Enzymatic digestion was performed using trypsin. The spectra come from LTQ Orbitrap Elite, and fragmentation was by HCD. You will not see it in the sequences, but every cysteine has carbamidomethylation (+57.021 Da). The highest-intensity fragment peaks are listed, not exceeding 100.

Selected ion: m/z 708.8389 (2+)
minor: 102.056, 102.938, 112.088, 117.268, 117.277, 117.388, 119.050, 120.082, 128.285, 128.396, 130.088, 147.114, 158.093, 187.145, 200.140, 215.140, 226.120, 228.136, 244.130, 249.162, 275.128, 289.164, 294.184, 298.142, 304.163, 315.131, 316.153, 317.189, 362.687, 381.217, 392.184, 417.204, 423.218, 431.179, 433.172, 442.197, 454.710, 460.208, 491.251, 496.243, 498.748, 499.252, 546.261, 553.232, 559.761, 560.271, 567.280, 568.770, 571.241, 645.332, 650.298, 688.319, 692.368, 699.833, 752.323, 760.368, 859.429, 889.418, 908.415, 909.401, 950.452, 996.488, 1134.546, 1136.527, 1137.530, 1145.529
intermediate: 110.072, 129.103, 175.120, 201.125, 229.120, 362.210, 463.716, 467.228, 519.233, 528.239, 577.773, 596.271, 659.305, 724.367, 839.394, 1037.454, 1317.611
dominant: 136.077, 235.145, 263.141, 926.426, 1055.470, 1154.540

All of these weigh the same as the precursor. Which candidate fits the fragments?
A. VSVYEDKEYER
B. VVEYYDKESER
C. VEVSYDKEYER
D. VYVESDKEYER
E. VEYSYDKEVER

Pick D, VYVESDKEYER. In terms of matched b and y ions, the counts are 10 for A, 7 for B, 11 for C, 19 for D and 6 for E.

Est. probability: 99%
Peak assignments: 102.056 E immonium, 112.088 R-NH3 immonium, 136.077 Y immonium, 158.093 y1-NH3, 175.120 y1, 201.125 VE-CO internal, 229.120 VE internal, 235.145 a2, 244.130 DK internal, 263.141 b2, 298.142 VES-H2O internal, 304.163 y2, 316.153 VES internal, 362.210 b3, 362.687 y5^2+, 392.184 YVE internal, 431.179 VESD internal, 454.710 y7-H2O^2+, 460.208 ESDK internal, 463.716 y7^2+, 467.228 y3, 491.251 b4, 519.233 y8-H2O^2+, 528.239 y8^2+, 560.271 b5-H2O, 568.770 y9-H2O^2+, 577.773 y9^2+, 596.271 y4, 650.298 y10-H2O^2+, 659.305 y10^2+, 699.833 p-H2O^2+, 724.367 y5, 839.394 y6, 908.415 y7-H2O, 909.401 y7-NH3, 926.426 y7, 950.452 b8, 1037.454 y8-H2O, 1055.470 y8, 1136.527 y9-H2O, 1154.540 y9, 1317.611 y10